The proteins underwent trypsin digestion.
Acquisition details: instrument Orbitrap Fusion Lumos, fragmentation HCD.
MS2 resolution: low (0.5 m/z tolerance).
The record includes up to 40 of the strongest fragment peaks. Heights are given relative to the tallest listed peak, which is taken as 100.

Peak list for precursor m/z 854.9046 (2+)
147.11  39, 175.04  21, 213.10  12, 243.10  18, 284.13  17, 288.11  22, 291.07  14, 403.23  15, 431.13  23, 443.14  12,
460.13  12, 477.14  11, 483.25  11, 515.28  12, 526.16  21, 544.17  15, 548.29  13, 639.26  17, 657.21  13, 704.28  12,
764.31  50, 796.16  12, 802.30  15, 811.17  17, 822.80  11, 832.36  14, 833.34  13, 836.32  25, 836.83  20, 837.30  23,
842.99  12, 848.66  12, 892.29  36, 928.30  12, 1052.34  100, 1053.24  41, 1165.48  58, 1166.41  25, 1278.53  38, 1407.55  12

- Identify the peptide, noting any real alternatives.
  TSLELLC(+57.02)QGC(+57.02)SGDIR, near certain, 99%

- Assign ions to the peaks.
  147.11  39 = unknown, 175.04  21 = y1, 213.10  12 = unknown, 243.10  18 = unknown, 284.13  17 = b3-18, 288.11  22 = y2, 291.07  14 = unknown, 403.23  15 = y3, 431.13  23 = b4, 443.14  12 = y4-17,
460.13  12 = y4, 477.14  11 = unknown, 483.25  11 = unknown, 515.28  12 = unknown, 526.16  21 = b5-18, 544.17  15 = b5, 548.29  13 = unknown, 639.26  17 = b6-18, 657.21  13 = b6, 704.28  12 = y12^2,
764.31  50 = y7, 796.16  12 = unknown, 802.30  15 = unknown, 811.17  17 = unknown, 822.80  11 = unknown, 832.36  14 = unknown, 833.34  13 = unknown, 836.32  25 = unknown, 836.83  20 = unknown, 837.30  23 = unknown,
842.99  12 = unknown, 848.66  12 = unknown, 892.29  36 = y8, 928.30  12 = b8-17, 1052.34  100 = y9, 1053.24  41 = y9 iso1, 1165.48  58 = y10, 1166.41  25 = y10 iso1, 1278.53  38 = y11, 1407.55  12 = y12

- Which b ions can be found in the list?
  b4, b5 and b6.

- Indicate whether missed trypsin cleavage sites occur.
  No, none.